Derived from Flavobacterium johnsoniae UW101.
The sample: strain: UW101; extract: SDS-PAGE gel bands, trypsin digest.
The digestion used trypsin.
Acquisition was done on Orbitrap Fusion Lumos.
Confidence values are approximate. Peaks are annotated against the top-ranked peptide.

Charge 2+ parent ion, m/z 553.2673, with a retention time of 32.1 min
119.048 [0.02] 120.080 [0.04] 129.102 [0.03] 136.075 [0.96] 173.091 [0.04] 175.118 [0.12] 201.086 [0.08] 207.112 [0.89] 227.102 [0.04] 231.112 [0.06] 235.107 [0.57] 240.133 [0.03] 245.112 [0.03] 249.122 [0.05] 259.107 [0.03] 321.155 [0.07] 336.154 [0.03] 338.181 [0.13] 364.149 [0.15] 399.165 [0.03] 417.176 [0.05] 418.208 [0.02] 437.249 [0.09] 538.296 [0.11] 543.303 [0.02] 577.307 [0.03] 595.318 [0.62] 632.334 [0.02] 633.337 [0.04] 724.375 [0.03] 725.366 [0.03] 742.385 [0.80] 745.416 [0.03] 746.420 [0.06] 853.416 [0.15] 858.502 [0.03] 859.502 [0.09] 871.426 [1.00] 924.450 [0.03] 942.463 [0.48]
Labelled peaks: Imm-F (120.080), Imm-Y (136.075), int. AE-CO (173.091), y1 (175.118), int. AE (201.086), a2 (207.112), b2 (235.107), y2-NH3 (321.155), a3 (336.154), y2 (338.181), b3 (364.149), y3 (437.249), y4 (538.296), y5-H2O (577.307), y5 (595.318), y6-H2O (724.375), y6-NH3 (725.366), y6 (742.385), y7-H2O (853.416), y7 (871.426), y8-H2O (924.450), y8 (942.463)
Likeliest peptide: YAEFGTVYR (99%)
Monoisotopic mass: 1104.5240 Da | Precursor error: -3.6 ppm | Explained intensity: 91% | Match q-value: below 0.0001 | Protein's organism: Flavobacterium johnsoniae | Observed mass: 1104.520 Da | Residues the ladder does not order: none